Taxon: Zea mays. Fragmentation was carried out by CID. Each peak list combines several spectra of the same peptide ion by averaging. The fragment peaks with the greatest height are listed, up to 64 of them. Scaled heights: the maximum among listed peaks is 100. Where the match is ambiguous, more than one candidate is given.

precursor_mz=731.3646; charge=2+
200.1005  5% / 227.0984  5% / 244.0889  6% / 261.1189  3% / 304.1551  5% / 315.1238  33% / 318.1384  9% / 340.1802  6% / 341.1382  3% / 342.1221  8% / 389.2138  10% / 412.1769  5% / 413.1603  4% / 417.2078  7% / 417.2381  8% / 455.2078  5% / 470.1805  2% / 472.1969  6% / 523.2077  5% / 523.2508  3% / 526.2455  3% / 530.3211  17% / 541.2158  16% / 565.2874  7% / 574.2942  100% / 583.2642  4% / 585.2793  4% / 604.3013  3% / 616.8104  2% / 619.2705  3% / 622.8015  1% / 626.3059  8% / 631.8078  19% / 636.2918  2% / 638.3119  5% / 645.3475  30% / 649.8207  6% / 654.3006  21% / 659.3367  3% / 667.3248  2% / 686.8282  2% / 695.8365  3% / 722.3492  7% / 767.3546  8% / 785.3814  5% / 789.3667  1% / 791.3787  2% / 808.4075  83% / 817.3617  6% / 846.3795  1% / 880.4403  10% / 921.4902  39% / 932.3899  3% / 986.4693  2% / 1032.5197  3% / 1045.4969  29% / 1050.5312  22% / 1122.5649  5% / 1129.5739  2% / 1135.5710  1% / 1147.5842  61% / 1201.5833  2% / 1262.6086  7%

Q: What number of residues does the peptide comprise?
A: A total of 13 residues.

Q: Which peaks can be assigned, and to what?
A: b3 200.1005, internal PE 227.0984, internal GAD 244.0889, y2 304.1551, b4 315.1238, internal PEI 340.1802, internal GADP 341.1382, internal DPE 342.1221, b5 412.1769, internal ADPE 413.1603, y3 417.2381, internal DPEI 455.2078, b6-H2O 523.2077, y4 530.3211, b6 541.2158, y9-H2O²⁺ 565.2874, y9²⁺ 574.2942, y10-H2O²⁺ 622.8015, a7 626.3059, y10²⁺ 631.8078, b7-H2O 636.2918, y5 645.3475, b7 654.3006, y11²⁺ 667.3248, y12-H2O²⁺ 686.8282, y12²⁺ 695.8365, precursor-H2O²⁺ 722.3492, a8 789.3667, y6-NH3 791.3787, y6 808.4075, b8 817.3617, y7 921.4902, b9 932.3899, y8-H2O 1032.5197, y8 1050.5312, y9-H2O 1129.5739, y9 1147.5842, y10 1262.6086

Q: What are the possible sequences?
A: AGADPEIYDLLER
Confidence: 99%

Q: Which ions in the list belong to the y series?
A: y2, y3, y4, y5, y6, y7, y8, y9, y10, y11 and y12.